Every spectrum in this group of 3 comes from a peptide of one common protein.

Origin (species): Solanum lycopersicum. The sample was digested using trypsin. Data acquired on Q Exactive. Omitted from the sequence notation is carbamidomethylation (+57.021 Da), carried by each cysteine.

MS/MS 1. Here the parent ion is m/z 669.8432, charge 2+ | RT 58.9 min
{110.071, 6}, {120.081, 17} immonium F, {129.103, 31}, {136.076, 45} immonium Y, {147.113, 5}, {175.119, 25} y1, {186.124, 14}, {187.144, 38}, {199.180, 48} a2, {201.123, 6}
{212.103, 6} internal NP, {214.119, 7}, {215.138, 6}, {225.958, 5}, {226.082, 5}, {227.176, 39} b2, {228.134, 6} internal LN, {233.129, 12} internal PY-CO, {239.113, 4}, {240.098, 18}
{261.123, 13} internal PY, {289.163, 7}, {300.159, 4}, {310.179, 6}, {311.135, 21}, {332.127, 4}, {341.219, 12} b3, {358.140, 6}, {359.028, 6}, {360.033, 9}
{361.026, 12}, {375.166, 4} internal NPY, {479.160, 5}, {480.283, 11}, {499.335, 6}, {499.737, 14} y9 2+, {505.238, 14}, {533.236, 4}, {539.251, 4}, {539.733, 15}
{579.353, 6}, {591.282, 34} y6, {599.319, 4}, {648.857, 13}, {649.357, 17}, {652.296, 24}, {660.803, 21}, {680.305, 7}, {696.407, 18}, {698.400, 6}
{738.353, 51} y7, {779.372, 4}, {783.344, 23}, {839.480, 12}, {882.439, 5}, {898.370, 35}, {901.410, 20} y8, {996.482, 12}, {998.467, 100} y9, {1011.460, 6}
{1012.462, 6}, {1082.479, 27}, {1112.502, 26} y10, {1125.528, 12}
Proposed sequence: ILNPYFGANSSR
Certainty: near certain

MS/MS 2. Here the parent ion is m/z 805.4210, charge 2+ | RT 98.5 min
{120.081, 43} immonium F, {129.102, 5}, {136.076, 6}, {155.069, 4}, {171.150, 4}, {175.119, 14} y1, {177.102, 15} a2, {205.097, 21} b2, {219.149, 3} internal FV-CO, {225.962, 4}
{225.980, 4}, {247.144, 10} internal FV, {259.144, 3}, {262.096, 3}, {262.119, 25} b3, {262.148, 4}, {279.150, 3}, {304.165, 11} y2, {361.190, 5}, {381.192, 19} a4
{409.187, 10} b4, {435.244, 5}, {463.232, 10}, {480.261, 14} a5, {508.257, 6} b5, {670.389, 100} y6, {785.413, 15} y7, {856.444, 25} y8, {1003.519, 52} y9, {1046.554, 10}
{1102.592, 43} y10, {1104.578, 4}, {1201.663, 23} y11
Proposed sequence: GFGFVVFADPVVAER
Certainty: near certain

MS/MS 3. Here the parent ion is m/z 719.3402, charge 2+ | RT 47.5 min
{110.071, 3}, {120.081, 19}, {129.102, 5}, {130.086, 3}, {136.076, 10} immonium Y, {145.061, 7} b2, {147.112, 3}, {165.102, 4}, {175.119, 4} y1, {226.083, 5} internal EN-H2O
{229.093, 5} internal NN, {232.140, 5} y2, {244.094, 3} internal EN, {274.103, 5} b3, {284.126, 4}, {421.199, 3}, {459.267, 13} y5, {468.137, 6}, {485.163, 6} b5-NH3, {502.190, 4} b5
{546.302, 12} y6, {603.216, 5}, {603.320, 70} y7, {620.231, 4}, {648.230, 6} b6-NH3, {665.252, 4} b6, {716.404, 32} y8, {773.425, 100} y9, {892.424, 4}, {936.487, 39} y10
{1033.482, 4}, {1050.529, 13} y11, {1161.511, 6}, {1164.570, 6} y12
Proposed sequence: SGENNYGLGSGGLGR
Certainty: near certain

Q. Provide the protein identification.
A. RRM domain-containing protein (LOC101261462, A0A3Q7IB06).

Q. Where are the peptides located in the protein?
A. GFGFVVFADPVVAER (49-63), ILNPYFGANSSR (281-292), SGENNYGLGSGGLGR (374-388).

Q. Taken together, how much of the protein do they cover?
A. 42 out of 471 residues (9%).